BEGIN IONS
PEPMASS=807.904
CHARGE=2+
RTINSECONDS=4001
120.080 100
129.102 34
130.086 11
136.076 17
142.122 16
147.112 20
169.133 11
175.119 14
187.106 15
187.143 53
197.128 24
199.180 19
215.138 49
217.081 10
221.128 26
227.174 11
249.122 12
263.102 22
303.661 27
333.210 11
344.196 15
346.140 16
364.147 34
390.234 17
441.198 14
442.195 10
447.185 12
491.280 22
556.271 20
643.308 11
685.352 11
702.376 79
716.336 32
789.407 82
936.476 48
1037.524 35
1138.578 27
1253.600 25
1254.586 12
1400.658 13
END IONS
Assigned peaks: 147.112 = y1+, 333.210 = y2+, 390.234 = y3+, 491.280 = y4+, 702.376 = y6+, 789.407 = y7+, 936.476 = y8+, 1037.524 = y9+, 1138.578 = y10+, 1253.600 = y11+, 1400.658 = y12+, 215.138 = b2+, 129.102 = y1-H2O+, 130.086 = y1-NH3+, 685.352 = y6-NH3+, 197.128 = b2-H2O+, 344.196 = b3-H2O+, 187.143 = a2+, 217.081 = int. DT, 221.128 = int. TF-CO, 249.122 = int. TF, 263.102 = int. FD, 346.140 = int. TFD-H2O, 364.147 = int. TFD, 556.271 = int. PNTGK(cm), 120.080 = imm F
Ranked matches:
* LTFDTTFSPNTGK(cm)K - 0.75
Neutral mass: 1613.793 Da

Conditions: Species listed for the study: Caenorhabditis elegans and Homo sapiens. Protease: trypsin. Spectra were acquired by HCD fragmentation; the instrument was Q Exactive HF.